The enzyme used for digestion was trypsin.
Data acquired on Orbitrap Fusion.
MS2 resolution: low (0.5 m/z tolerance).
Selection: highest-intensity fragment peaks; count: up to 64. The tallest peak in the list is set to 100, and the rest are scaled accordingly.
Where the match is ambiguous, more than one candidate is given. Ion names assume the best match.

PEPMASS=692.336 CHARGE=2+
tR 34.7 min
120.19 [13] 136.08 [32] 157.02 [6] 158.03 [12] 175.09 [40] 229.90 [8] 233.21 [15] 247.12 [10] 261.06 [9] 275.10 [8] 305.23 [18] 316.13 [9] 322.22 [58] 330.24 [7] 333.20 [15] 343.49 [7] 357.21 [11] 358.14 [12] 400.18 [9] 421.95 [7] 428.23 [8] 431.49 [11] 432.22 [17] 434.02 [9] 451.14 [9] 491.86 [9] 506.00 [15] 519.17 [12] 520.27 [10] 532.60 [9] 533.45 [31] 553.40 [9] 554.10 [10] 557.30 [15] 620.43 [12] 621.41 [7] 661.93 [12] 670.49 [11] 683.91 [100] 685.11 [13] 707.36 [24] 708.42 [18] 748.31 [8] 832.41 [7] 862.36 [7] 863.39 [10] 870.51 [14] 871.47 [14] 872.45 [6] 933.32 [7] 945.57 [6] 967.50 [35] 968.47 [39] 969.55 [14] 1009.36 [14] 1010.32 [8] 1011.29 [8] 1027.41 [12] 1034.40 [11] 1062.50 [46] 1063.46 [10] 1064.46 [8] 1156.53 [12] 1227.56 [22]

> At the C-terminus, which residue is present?
Arginine (R)

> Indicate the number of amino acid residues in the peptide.
11 residues long.

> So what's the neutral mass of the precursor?
The value is 1382.657 Da, the product of (m/z − 1.00728) and 2.

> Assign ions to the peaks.
y2 = 322.22 | b9 = 1062.50 | y1 = 175.09 | y10 = 1227.56 | y2-NH3 = 305.23 | b5 = 557.30 | imm F = 120.19 | y8 = 1027.41 | y9 = 1156.53 | y1-NH3 = 158.03 | b3 = 357.21 | b9+i = 1063.46 | y3 = 451.14 | a4 = 400.18 | b4 = 428.23 | b7 = 832.41 | b8 = 933.32 | y1-H2O = 157.02

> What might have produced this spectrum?
1. RAEAEQFTEFR, 99%

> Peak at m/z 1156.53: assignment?
The annotation at m/z 1156.53 is y9, which stands for the last 9 residues (EAEQFTEFR), charge 1+.

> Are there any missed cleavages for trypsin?
1, C-terminal to R1.